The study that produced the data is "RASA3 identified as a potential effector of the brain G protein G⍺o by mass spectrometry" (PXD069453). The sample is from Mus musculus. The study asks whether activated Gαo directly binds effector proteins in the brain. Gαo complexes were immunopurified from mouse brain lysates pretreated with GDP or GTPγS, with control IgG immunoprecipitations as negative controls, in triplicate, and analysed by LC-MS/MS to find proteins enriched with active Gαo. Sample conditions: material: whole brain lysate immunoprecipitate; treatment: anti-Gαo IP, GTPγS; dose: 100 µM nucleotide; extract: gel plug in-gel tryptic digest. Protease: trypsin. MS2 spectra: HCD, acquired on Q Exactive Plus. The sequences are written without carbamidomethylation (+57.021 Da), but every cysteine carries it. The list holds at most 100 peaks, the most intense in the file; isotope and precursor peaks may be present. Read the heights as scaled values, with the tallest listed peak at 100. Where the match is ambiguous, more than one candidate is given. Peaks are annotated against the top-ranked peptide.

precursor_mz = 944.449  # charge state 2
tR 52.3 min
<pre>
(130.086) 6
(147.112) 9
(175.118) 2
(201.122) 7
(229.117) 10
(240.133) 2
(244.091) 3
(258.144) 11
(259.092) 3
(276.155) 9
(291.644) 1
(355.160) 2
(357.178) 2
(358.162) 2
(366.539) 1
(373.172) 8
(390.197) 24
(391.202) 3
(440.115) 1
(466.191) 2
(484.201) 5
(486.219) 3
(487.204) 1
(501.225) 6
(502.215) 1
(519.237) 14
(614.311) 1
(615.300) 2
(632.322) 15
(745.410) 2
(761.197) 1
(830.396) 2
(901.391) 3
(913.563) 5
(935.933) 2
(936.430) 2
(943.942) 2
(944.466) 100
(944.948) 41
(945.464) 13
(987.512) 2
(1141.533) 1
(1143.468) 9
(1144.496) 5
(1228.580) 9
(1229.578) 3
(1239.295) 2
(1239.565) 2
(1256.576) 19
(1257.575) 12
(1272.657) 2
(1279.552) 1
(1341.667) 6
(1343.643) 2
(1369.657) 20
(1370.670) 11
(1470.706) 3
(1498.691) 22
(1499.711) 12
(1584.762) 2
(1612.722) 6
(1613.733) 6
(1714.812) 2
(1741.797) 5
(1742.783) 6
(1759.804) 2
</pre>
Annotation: 390.197 (y3+), 1498.691 (b12+), 1369.657 (b11+), 1256.576 (b10+), 632.322 (y5+), 519.237 (y4+), 1257.575 (b10+ iso1), 258.144 (y2-H2O+), 1370.670 (b11+ iso1), 229.117 (b2+), 276.155 (y2+), 1228.580 (a10+), 147.112 (y1+), 373.172 (y3-NH3+), 201.122 (a2+), 1341.667 (a11+), 501.225 (y4-H2O+), 130.086 (y1-NH3+), 1613.733 (b13+ iso1), 1612.722 (b13+), 1741.797 (b14+), 391.202 (y3+ iso1), 259.092 (internal EE), 1229.578 (a10+ iso1), 244.091 (internal Q(deam)N), 486.219 (internal LQ(deam)NE), 1470.706 (a12+), 901.391 (b7+), 745.410 (y6+), 936.430 (p-NH3++ iso1), 358.162 (b3+), 935.933 (p-NH3++), 1272.657 (y10+), 615.300 (y5-NH3+), 987.512 (y8+), 830.396 (y13++), 1239.565 (b10-NH3+), 357.178 (internal LQ(deam)N), 502.215 (y4-NH3+), 487.204 (b4+), 614.311 (y5-H2O+)
Possible identities:
1. VEEEEERNQILQ(deam)NEK	0.90
2. VEEEEERNQILQN(deam)EK	0.05
Modified residues: deamidation on Q12
Explained intensity: 56%
Bond coverage: 11 of 14
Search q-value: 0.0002
Protein: Myosin-10 (Myh10, Q61879)
Protein's organism: Mus musculus
Observed mass: 1886.883 Da